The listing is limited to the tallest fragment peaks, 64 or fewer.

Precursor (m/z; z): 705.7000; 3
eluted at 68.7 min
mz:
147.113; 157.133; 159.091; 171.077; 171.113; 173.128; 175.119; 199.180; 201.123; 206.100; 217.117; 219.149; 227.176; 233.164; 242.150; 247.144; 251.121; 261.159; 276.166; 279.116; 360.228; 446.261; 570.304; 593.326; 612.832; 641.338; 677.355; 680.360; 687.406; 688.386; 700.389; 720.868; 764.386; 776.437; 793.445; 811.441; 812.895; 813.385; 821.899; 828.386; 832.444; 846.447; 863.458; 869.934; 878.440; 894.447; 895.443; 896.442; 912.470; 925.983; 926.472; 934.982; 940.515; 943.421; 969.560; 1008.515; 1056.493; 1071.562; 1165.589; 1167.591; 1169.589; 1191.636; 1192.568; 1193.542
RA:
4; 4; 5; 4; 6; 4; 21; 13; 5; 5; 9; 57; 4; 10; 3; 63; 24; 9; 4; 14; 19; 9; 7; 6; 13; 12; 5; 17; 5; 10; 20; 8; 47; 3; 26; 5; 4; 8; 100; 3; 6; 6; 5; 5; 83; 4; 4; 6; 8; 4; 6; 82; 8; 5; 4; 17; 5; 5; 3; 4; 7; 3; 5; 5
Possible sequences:
1. VFLIDSSEGVRPDGFAHIR, probability 0.99
Molecular formula: C95H147N27O28
Calculated mass: 2114.0909 Da
Mass error: -6.0 ppm
Bond coverage: 11 of 18
Taxon: Homo sapiens
Residues whose order the peaks leave open: G9-R11, P12-D13, G14-I18
Ions assigned: 821.899 y15++, 878.440 y16++, 934.982 y17++, 247.144 b2, 219.149 a2, 764.386 y14++, 175.119 y1, 700.389 y6, 360.228 b3, 1008.515 y18++, 199.180 int LI-CO, 612.832 y11++, 233.164 int FL-CO, 261.159 int FL, 912.470 y8, 813.385 y15-NH3++, 720.868 y13++, 926.472 y17-NH3++, 869.934 y16-NH3++, 677.355 y12++, 895.443 y8-NH3, 812.895 y15-H2O++, 227.176 int LI, 925.983 y17-H2O++

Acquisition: The biological material was derived from Homo sapiens. Precursor fragmentation: HCD.